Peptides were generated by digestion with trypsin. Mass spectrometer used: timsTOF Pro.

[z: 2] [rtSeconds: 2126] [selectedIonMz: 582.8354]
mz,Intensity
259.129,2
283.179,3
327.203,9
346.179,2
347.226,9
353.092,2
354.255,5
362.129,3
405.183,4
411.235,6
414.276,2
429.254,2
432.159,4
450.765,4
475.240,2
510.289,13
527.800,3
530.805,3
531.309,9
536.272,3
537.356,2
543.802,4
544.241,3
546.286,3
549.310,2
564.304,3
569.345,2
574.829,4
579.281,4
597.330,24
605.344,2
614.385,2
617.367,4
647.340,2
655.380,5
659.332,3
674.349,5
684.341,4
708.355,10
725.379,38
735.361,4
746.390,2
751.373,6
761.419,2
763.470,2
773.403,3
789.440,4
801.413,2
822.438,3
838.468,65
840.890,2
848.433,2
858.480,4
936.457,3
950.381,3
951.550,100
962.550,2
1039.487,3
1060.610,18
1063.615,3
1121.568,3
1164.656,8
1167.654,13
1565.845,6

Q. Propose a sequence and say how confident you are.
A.
1. NVLLQSYSLK, probability 99%

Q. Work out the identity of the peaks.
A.
y8	951.55
y7	838.47
y6	725.38
y5	597.33
y4	510.29
y6-NH3	708.36
b3	327.20
y3	347.23
p	1164.66
b6	655.38
b7-NH3	801.41

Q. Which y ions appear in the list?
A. y3, y4, y5, y6, y7 and y8.